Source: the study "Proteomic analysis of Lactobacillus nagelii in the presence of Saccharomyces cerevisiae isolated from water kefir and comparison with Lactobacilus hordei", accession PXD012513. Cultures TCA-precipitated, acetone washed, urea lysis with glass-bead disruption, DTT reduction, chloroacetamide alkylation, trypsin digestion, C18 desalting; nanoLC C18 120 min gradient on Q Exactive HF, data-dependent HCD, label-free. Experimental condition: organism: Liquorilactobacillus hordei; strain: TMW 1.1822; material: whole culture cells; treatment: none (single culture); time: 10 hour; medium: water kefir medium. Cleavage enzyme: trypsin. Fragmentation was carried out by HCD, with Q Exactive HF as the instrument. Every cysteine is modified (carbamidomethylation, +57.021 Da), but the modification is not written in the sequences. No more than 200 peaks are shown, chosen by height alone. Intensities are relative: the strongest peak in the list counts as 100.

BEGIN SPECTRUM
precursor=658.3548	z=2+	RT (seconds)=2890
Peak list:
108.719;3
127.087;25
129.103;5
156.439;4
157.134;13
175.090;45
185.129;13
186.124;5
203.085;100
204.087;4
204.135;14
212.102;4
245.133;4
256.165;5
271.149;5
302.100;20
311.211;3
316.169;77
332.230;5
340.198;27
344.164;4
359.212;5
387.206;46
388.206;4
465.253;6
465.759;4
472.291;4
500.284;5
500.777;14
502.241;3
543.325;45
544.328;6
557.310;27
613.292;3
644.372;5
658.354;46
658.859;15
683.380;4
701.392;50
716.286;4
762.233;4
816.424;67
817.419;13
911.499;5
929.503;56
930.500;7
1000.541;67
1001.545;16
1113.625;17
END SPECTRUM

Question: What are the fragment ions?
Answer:
  204.135 y2 +GK
  332.230 y3 +K
  543.325 y5 +PN
  644.372 y6 +T
  701.392 y7 +G
  816.424 y8 +D
  929.503 y9 +L
  465.253 y9++
  1000.541 y10 +A
  500.777 y10++
  1113.625 y11 +I
  557.310 y11++
  203.085 b2 +AM
  316.169 b3 +I
  387.206 b4 +A
  500.284 b5 +L
  129.103 y1-H2O
  186.124 y2-H2O
  683.380 y7-H2O
  911.499 y9-H2O
  175.090 a2
  359.212 a4
  658.354 parent++
  157.134 int(IA-CO)
  185.129 int(IA)
  212.102 int(PN)
  245.133 int(MI)
  340.198 int(PNK)
  204.087 b2 isotope
  388.206 b4 isotope
  465.759 y9++ isotope
  544.328 y5 isotope
  658.859 parent++ isotope
  930.500 y9 isotope
  1001.545 y10 isotope

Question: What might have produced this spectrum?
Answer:
  AMIALDGTPNKGK (confidence 99%)

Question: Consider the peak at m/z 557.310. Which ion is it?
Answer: m/z 557.310 is due to y11++, that is, the last 11 residues (IALDGTPNKGK), charge 2+.